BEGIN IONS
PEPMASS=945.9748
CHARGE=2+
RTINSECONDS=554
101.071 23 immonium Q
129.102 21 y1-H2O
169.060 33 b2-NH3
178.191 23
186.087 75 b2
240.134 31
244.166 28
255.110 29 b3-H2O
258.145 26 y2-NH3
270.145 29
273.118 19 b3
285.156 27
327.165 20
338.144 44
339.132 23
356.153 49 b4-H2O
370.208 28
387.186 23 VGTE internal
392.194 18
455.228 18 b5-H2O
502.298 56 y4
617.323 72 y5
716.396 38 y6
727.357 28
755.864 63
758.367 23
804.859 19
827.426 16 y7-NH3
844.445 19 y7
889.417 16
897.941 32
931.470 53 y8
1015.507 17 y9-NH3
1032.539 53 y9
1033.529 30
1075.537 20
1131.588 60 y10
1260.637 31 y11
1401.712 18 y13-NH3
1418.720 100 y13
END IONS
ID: GQSTVGTEVTSQVDNLQK (confident)
Formula: C77H131N23O32; Precursor mass error: +1.1 ppm; Matched intensity: 63%; Bonds covered: 11 of 17; Residues the ladder does not order: G1-Q2, T4-V5, G6-T7, N15-K18

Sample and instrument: Proteolysis was carried out with trypsin. For these measurements the instrument was Orbitrap Fusion Lumos.